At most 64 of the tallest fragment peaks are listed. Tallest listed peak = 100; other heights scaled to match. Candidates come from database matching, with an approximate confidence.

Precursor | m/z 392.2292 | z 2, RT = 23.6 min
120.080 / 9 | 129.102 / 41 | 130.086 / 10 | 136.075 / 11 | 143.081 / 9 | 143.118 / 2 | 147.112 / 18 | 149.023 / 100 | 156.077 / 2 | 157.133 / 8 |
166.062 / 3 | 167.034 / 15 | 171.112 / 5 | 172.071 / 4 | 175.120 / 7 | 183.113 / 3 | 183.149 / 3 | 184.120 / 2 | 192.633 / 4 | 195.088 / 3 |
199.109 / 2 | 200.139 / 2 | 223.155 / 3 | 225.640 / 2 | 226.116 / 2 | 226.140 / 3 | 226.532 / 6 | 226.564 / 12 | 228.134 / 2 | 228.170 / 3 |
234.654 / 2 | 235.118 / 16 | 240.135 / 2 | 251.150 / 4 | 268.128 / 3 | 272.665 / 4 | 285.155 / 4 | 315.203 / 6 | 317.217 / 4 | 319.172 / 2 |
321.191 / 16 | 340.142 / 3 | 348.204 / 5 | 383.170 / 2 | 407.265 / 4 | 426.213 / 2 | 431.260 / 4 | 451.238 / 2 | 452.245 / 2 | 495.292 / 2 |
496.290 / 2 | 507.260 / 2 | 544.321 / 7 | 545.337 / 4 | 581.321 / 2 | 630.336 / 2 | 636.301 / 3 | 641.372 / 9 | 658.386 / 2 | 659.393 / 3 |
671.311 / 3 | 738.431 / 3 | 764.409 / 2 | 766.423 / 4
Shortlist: {"AAPHLFK": "less likely, 35%", "AAPHIFK": "less likely, 35%", "other": "less likely, 30%"}
Fragment matches under the best match: 129.102 = y1-H2O, 147.112 = y1, 321.191 = y5²⁺, 130.086 = y1-NH3, 641.372 = y5, 120.080 = F immonium, 143.081 = b2, 544.321 = y4, 348.204 = internal-PHL, 407.265 = y3, 272.665 = y4²⁺, 319.172 = b6²⁺, 240.135 = b3

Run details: Taxon: Fervidobacterium pennivorans DSM 9078. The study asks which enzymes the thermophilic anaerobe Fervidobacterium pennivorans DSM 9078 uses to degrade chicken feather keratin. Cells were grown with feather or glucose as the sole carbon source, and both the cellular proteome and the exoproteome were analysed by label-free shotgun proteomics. Digest: trypsin. Run on Orbitrap Exploris 480.